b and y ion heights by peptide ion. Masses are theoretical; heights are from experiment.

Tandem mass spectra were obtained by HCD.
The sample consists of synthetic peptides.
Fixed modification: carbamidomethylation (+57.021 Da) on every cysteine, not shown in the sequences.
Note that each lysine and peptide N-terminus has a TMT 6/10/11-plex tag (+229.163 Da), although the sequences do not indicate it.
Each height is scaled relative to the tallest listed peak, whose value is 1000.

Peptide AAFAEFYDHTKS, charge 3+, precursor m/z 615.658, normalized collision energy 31
301.207  70 (b(1)+), 351.211  650 (y(4)++)
372.244  80 (b(2)+), 408.724  240 (y(5)++)
463.308  560 (y(2)+), 490.256  200 (y(6)++)
519.313  160 (b(3)+), 563.790  360 (y(7)++)
564.355  870 (y(3)+), 590.350  280 (b(4)+)
628.311  70 (y(8)++), 641.309  320 (b(9)++)
663.830  10 (y(9)++), 691.833  190 (b(10)++)
701.414  360 (y(4)+), 719.393  1000 (b(5)+)
737.364  30 (y(10)++), 772.883  40 (y(11)++)
816.441  340 (y(5)+), 866.461  460 (b(6)+)
979.505  120 (y(6)+), 1029.524  100 (b(7)+)
1126.573  30 (y(7)+), 1144.551  420 (b(8)+)

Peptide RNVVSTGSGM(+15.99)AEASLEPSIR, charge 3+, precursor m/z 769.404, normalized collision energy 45
175.119  490 (y(1)+), 193.639  30 (b(1)++)
250.661  140 (b(2)++), 288.203  60 (y(2)+)
300.195  80 (b(3)++), 349.729  50 (b(4)++)
375.235  50 (y(3)+), 386.271  100 (b(1)+)
393.245  70 (b(5)++), 443.769  30 (b(6)++)
472.288  1000 (y(4)+), 500.314  50 (b(2)+)
515.796  130 (b(8)++), 544.307  300 (b(9)++)
599.383  70 (b(3)+), 601.330  90 (y(5)+)
617.824  40 (b(10)++), 698.451  60 (b(4)+)
714.414  100 (y(6)+), 785.483  40 (b(5)+)
801.446  190 (y(7)+), 872.484  260 (y(8)+)
943.552  50 (b(7)+), 1001.526  100 (y(9)+)
1030.584  30 (b(8)+), 1072.563  130 (y(10)+)
1087.606  150 (b(9)+)

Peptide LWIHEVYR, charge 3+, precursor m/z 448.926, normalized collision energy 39
175.119  310 (y(1)+), 338.182  130 (y(2)+)
343.254  870 (b(1)+), 352.180  270 (y(5)++)
390.242  100 (b(4)++), 408.722  10 (y(6)++)
437.251  360 (y(3)+), 454.763  80 (b(5)++)
504.297  10 (b(6)++), 529.334  1000 (b(2)+)
566.293  680 (y(4)+), 642.418  380 (b(3)+)
703.352  310 (y(5)+), 816.436  40 (y(6)+)
1002.516  10 (y(7)+)

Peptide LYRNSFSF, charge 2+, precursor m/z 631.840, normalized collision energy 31
166.086  410 (y(1)+), 253.118  620 (y(2)+)
343.254  290 (b(1)+), 388.734  220 (b(4)++)
400.187  40 (y(3)+), 432.250  240 (b(5)++)
505.785  410 (b(6)++), 506.318  180 (b(2)+)
549.301  1000 (b(7)++), 662.419  60 (b(3)+)
757.363  100 (y(6)+), 863.494  90 (b(5)+)
920.426  500 (y(7)+), 1010.562  170 (b(6)+)
1097.594  80 (b(7)+)

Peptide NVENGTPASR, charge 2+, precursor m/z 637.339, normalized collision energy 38
175.119  944 (y(1)+), 344.213  1000 (b(1)+)
430.241  854 (y(4)+), 443.282  652 (b(2)+)
572.324  798 (b(3)+), 588.310  326 (y(6)+)
686.367  416 (b(4)+), 702.353  686 (y(7)+)
743.389  618 (b(5)+), 831.396  742 (y(8)+)
844.436  820 (b(6)+), 930.464  629 (y(9)+)
1012.526  281 (b(8)+), 1099.558  438 (b(9)+)

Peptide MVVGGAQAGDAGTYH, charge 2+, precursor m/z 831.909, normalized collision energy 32
156.077  1000 (y(1)+), 319.140  290 (y(2)+)
361.211  190 (b(1)+), 420.188  50 (y(3)+)
460.199  20 (y(9)++), 460.279  260 (b(2)+)
477.209  90 (y(4)+), 548.246  160 (y(5)+)
559.348  200 (b(3)+), 616.369  60 (b(4)+)
663.273  10 (y(6)+), 673.390  120 (b(5)+)
720.295  40 (y(7)+), 744.428  130 (b(6)+)
791.332  40 (y(8)+), 872.486  140 (b(7)+)
943.523  70 (b(8)+), 1000.545  20 (b(9)+)
1104.470  30 (y(12)+), 1115.572  110 (b(10)+)
1186.609  30 (b(11)+), 1243.630  20 (b(12)+)
1344.678  30 (b(13)+)

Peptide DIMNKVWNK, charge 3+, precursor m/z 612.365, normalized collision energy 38
345.197  860 (b(1)+), 376.276  1000 (y(1)+)
458.281  500 (b(2)+), 490.319  590 (y(2)+)
530.815  790 (b(5)++), 566.866  280 (y(5)++)
580.349  600 (b(6)++), 589.322  190 (b(3)+)
623.887  290 (y(6)++), 673.389  220 (b(7)++)
676.398  940 (y(3)+), 689.407  400 (y(7)++)
703.365  150 (b(4)+), 730.410  310 (b(8)++)
745.950  460 (y(8)++), 775.466  320 (y(4)+)

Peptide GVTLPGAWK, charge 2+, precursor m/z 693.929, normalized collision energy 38
287.192  190 (b(1)+), 376.276  310 (y(1)+)
386.260  300 (b(2)+), 394.237  30 (y(5)++)
487.308  620 (b(3)+), 562.355  210 (y(2)+)
600.392  560 (b(4)+), 633.392  70 (y(3)+)
690.414  100 (y(4)+), 697.445  20 (b(5)+)
754.466  70 (b(6)+), 787.466  1000 (y(5)+)
825.503  110 (b(7)+), 900.550  90 (y(6)+)
1001.598  100 (y(7)+), 1011.582  40 (b(8)+)
1100.667  20 (y(8)+)

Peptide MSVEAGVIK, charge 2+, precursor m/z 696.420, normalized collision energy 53
361.211  980 (b(1)+), 376.276  230 (y(1)+)
448.243  1000 (b(2)+), 489.360  70 (y(2)+)
547.311  260 (b(3)+), 645.450  10 (y(4)+)
676.354  400 (b(4)+), 747.391  100 (b(5)+)
804.412  70 (b(6)+)

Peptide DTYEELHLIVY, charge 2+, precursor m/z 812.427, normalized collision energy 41
345.197  40 (b(1)+), 446.245  50 (b(2)+)
559.272  80 (b(7)++), 609.308  110 (b(3)+)
738.351  280 (b(4)+), 867.393  1000 (b(5)+)
980.477  630 (b(6)+)

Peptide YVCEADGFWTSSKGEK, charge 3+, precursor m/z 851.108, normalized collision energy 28
376.276  270 (y(1)+), 393.234  220 (b(1)+)
460.302  50 (y(4)++), 492.302  170 (b(2)+)
503.818  80 (y(5)++), 505.318  40 (y(2)+)
547.335  140 (y(6)++), 562.340  180 (y(3)+)
597.858  130 (y(7)++), 652.333  50 (b(3)+)
690.898  140 (y(8)++), 764.432  30 (y(9)++)
781.375  110 (b(4)+), 792.943  1000 (y(10)++)
885.975  150 (y(12)++), 919.598  20 (y(4)+)
950.496  20 (y(13)++), 967.439  340 (b(6)+)
995.493  80 (b(13)++), 1006.630  30 (y(5)+)
1024.003  30 (b(14)++), 1030.512  150 (y(14)++)
1080.046  150 (y(15)++), 1088.525  80 (b(15)++)
1093.662  40 (y(6)+), 1171.529  70 (b(8)+)
1194.709  50 (y(7)+)

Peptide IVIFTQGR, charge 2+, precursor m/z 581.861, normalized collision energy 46
175.119  450 (y(1)+), 232.140  130 (y(2)+)
343.254  780 (b(1)+), 360.199  80 (y(3)+)
361.203  20 (y(6)++), 442.323  1000 (b(2)+)
461.247  100 (y(4)+), 555.407  710 (b(3)+)
608.315  150 (y(5)+), 702.475  200 (b(4)+)
721.399  130 (y(6)+), 803.523  30 (b(5)+)
820.468  190 (y(7)+)